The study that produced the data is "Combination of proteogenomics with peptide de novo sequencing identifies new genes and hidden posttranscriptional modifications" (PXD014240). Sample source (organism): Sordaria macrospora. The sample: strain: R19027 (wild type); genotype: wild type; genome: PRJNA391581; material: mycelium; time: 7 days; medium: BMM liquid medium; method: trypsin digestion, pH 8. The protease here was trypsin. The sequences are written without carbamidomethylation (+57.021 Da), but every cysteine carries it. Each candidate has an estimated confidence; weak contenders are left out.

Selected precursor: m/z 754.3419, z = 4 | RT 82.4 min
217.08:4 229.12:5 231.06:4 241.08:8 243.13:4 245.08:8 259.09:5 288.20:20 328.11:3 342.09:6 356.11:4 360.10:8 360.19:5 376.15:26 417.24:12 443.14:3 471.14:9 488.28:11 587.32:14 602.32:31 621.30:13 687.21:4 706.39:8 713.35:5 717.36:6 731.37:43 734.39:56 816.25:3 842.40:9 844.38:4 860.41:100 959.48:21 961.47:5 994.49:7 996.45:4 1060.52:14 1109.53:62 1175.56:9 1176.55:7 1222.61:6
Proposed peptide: IPVYNFPYDIEEDDEDTVEENAELR
Match confidence: 99%
Close rivals: none
Error: +1.1 ppm
Share of listed intensity explained: 92%
Backbone bonds with an ion: 14 of 24
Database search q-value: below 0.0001
From protein: Septin-type G domain-containing protein (SMACR_06002, A0A8S8ZEW2)
Position in protein: 194-218
Species: Sordaria macrospora
Measured neutral mass: 3013.338 Da
Order taken from the database: I1-N5, P7-Y8, E11-E15, L24-R25
Assignments:
217.08: int(DT)
229.12: int(DI)
231.06: int(DD)
241.08: int(EE-18)
243.13: int(IE)
245.08: int(ED)
259.09: int(EE)
288.20: y2
342.09: int(EDD-18)
360.10: int(EDD)
360.19: int(PVY)
376.15: int(PYD)
417.24: y3
488.28: y4
587.32: b5
602.32: y5
621.30: int(PVYNF)
706.39: a6
713.35: y6-18
717.36: b6-17
731.37: y6
734.39: b6
842.40: y7-18
860.41: y7
959.48: y8
994.49: b8
1060.52: y9
1109.53: b9
1175.56: y10
1222.61: b10